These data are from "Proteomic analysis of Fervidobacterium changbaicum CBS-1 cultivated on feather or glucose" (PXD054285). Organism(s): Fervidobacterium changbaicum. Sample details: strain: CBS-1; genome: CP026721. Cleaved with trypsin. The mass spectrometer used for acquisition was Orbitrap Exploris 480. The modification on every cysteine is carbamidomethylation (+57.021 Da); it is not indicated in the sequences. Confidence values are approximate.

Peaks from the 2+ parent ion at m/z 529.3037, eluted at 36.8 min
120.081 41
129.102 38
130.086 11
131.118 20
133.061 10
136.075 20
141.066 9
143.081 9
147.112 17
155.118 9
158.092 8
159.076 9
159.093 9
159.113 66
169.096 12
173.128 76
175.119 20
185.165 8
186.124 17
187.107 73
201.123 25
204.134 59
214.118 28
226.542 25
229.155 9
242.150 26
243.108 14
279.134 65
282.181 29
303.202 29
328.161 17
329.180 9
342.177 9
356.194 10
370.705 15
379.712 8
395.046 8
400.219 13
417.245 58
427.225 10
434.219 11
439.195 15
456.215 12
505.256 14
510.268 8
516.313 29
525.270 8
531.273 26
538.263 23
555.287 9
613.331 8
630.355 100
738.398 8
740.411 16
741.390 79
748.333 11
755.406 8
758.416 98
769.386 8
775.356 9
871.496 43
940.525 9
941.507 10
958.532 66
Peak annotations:
147.112 y1+
204.134 y2+
303.202 y3+
417.245 y4+
516.313 y5+
630.355 y6+
758.416 y7+
379.712 y7++
871.496 y8+
958.532 y9+
187.107 b2+
755.406 b7+
129.102 y1-H2O+
130.086 y1-NH3+
186.124 y2-H2O+
400.219 y4-NH3+
613.331 y6-NH3+
741.390 y7-NH3+
940.525 y9-H2O+
941.507 y9-NH3+
169.096 b2-H2O+
282.181 b3-H2O+
525.270 b5-NH3+
159.113 a2+
173.128 internal SI-CO
201.123 internal SI
214.118 internal NV
242.150 internal IQ
243.108 internal QN
328.161 internal NVN
329.180 internal SIQ
342.177 internal QNV
356.194 internal IQN
Best hit: VSIQNVNVGK [0.99]
PTMs: none; Formula: C45H80N14O15; Cleavages seen: 9 of 9; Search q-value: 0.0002; Measured neutral mass: 1056.593 Da; Order not shown by the fragments: none